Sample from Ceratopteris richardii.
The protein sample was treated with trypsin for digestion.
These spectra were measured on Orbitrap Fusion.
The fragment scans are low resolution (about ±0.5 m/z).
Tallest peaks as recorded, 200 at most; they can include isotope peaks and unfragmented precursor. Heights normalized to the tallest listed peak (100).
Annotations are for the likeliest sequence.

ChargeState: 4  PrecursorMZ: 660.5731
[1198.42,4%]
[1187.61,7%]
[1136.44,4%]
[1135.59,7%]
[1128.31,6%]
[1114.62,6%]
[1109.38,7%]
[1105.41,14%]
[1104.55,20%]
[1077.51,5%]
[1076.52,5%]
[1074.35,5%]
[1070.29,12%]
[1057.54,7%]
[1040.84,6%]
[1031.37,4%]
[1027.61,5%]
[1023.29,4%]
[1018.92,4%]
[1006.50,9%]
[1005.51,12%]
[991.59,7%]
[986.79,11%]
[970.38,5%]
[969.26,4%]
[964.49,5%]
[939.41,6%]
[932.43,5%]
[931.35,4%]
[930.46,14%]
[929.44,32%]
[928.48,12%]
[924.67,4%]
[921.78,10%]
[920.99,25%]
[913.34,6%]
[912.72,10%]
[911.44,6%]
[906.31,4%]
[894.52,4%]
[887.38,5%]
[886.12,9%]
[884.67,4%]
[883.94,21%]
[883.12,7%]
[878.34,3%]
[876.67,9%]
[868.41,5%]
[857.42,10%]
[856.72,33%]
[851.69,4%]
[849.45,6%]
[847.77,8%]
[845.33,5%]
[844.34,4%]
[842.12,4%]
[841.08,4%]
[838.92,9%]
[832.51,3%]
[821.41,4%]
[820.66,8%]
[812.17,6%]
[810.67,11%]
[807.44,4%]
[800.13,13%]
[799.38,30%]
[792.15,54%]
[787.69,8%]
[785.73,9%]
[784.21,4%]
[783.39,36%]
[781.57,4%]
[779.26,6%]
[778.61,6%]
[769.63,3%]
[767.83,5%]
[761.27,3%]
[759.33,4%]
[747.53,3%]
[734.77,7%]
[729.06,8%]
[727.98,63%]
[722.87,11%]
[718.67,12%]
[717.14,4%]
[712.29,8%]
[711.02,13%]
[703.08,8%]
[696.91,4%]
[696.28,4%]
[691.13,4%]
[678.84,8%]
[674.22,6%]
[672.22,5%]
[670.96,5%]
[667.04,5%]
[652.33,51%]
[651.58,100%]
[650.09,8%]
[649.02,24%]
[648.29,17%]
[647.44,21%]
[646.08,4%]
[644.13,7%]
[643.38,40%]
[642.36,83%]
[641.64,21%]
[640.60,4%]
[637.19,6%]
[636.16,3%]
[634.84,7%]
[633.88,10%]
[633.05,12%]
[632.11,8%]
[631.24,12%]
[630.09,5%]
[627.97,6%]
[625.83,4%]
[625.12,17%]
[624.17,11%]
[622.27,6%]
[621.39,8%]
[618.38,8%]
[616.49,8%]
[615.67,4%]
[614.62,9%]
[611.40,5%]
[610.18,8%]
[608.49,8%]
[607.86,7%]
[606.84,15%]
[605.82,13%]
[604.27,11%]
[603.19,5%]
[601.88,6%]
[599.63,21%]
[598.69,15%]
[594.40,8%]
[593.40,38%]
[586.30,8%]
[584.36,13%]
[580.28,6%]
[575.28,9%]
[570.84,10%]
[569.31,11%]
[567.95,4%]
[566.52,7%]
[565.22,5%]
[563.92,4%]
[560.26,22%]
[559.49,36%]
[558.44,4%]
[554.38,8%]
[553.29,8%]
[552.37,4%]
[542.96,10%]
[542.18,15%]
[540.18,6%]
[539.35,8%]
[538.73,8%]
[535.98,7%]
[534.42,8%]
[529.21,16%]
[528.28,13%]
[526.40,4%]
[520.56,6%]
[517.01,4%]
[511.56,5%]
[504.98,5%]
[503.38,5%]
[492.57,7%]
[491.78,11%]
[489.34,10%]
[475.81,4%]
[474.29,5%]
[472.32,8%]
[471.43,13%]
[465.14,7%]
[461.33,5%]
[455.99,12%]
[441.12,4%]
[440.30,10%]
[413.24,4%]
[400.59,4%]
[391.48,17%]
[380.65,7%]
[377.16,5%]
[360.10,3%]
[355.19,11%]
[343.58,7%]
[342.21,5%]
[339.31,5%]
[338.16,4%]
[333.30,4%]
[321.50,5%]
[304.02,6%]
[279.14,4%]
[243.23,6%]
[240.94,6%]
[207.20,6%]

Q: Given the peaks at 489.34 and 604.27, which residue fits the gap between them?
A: Delta = 114.93; match: aspartate (D) (residue mass 115.03).

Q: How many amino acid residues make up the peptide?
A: 23 residues.

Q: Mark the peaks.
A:
y5	489.34
y6	604.27
y13²⁺	727.98
y14²⁺	792.15
y15²⁺	856.72
y16²⁺	920.99
b3	339.31
b4	440.30
b5	569.31
b7	799.38
b8	928.48
b9	1057.54
b9²⁺	529.21
b10²⁺	593.40
y6-H2O	586.30
b6-H2O	652.33

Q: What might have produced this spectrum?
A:
- KPLTETEEEQEEITHQIDEGGVK | 0.99